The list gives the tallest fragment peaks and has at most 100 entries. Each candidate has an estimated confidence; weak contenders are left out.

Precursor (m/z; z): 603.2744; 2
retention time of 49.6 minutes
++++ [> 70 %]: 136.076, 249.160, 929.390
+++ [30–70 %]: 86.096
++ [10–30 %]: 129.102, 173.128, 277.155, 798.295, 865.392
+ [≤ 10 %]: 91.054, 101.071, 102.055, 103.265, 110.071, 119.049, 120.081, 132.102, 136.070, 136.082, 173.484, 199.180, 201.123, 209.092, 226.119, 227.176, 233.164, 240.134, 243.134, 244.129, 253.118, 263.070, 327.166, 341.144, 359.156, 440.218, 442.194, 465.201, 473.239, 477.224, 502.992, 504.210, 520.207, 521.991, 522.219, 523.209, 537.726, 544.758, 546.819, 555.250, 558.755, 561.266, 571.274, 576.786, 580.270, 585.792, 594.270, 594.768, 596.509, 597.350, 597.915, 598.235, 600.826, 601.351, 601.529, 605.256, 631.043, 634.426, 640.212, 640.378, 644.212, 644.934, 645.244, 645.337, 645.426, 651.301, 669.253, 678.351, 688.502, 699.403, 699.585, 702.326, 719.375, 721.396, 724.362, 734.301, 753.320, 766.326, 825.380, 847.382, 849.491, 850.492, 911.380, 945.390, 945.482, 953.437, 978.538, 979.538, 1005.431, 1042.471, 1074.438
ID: YIYDKDM[+15.9949]EI, 0.99
PTMs: oxidation on M7
Theoretical neutral mass: 1204.5322 Da
Precursor error: +1.7 ppm
Intensity explained: 62%
Protein match: Ubiquitin carboxyl-terminal hydrolase 22 (USP22, Q9UPT9)
Species: Homo sapiens
What each peak is: imm. L/I = 86.096; imm. E = 102.055; y(1) = 132.102; imm. Y = 136.076; y(2)-H2O = 243.134; DK internal = 244.129; a(2) = 249.160; DM[+15.9949] internal = 263.070; b(2) = 277.155; DKD internal = 359.156; b(3) = 440.218; y(7)^2 = 465.201; KDM[+15.9949]E internal = 520.207; YDKD internal = 522.219; y(4) = 523.209; b(8)^2 = 537.726; b(4) = 555.250; precursor-CH4SO^2 = 571.274; precursor-H2O^2 = 594.270; precursor-NH3^2 = 594.768; y(5) = 651.301; y(6)-CH4SO = 702.326; y(6) = 766.326; y(7)-CH4SO = 865.392; y(7)-H2O = 911.380; y(7) = 929.390; b(7) = 945.390; y(8) = 1042.471; b(8) = 1074.438

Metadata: The material is from Homo sapiens. Conditions of this sample: run type: fraction series; strain: SK-N-MC expressing HLA-A*02:01; material: cells; health: Ewing sarcoma; treatment: interferon gamma; dose: 100 IU/mL; time: 24 h; extract: HLA class I peptides (bb7.2 immunoprecipitation); fraction: 10. The peptides were measured without protease digestion. Peptides were fragmented with HCD and the spectra were recorded on Orbitrap Fusion.